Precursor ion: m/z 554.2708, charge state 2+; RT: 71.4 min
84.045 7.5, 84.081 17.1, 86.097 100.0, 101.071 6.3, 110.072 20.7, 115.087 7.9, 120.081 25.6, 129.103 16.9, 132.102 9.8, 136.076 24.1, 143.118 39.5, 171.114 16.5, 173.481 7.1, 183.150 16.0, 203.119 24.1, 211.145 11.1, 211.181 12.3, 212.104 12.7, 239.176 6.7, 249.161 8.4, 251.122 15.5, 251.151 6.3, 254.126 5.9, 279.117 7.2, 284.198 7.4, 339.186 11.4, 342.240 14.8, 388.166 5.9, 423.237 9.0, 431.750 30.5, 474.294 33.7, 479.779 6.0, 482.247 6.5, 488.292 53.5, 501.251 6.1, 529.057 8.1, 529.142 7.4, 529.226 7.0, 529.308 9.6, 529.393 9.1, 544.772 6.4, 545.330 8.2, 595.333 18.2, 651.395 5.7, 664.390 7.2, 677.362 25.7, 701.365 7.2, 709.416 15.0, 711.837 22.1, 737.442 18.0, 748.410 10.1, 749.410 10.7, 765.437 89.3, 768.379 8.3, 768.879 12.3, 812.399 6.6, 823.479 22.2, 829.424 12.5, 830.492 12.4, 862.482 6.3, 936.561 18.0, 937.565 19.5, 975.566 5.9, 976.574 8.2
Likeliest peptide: FMQSILHTM [near certain]
Elemental formula: C49H78N12O13S2; Share of listed intensity explained: 22%; Backbone bonds with an ion: 4 of 8; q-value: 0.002; Protein match: Probable helicase senataxin (SETX, Q7Z333); Position in protein: 266-274; Protein's organism: Homo sapiens; Measured neutral mass: 1106.527 Da; Residues the ladder does not order: F1-M2, S4-I5, H7-M9
Annotation:
84.045 7.5 immonium Q-NH3, 84.081 17.1 ?, 86.097 100.0 immonium L/I, 101.071 6.3 immonium Q, 110.072 20.7 immonium H, 115.087 7.9 ?, 120.081 25.6 immonium F, 129.103 16.9 ?, 132.102 9.8 ?, 136.076 24.1 ?, 143.118 39.5 ?, 171.114 16.5 ?, 173.481 7.1 ?, 183.150 16.0 ?, 203.119 24.1 ?, 211.145 11.1 ?, 211.181 12.3 ?, 212.104 12.7 ?, 239.176 6.7 ?, 249.161 8.4 ?, 251.122 15.5 a2, 251.151 6.3 ?, 254.126 5.9 ?, 279.117 7.2 b2, 284.198 7.4 ?, 339.186 11.4 ?, 342.240 14.8 ?, 388.166 5.9 y3, 423.237 9.0 ?, 431.750 30.5 ?, 474.294 33.7 ?, 479.779 6.0 ?, 482.247 6.5 ?, 488.292 53.5 ?, 501.251 6.1 y4, 529.057 8.1 ?, 529.142 7.4 ?, 529.226 7.0 ?, 529.308 9.6 ?, 529.393 9.1 ?, 544.772 6.4 ?, 545.330 8.2 ?, 595.333 18.2 ?, 651.395 5.7 ?, 664.390 7.2 ?, 677.362 25.7 ?, 701.365 7.2 y6, 709.416 15.0 ?, 711.837 22.1 ?, 737.442 18.0 ?, 748.410 10.1 ?, 749.410 10.7 ?, 765.437 89.3 ?, 768.379 8.3 ?, 768.879 12.3 ?, 812.399 6.6 y7-NH3, 823.479 22.2 ?, 829.424 12.5 y7, 830.492 12.4 ?, 862.482 6.3 ?, 936.561 18.0 ?, 937.565 19.5 ?, 975.566 5.9 ?, 976.574 8.2 ?

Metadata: Material from Homo sapiens was analysed. Which protease was used? None; the peptides were measured undigested. The peptide ions were fragmented by HCD; the mass spectrometer was Orbitrap Fusion.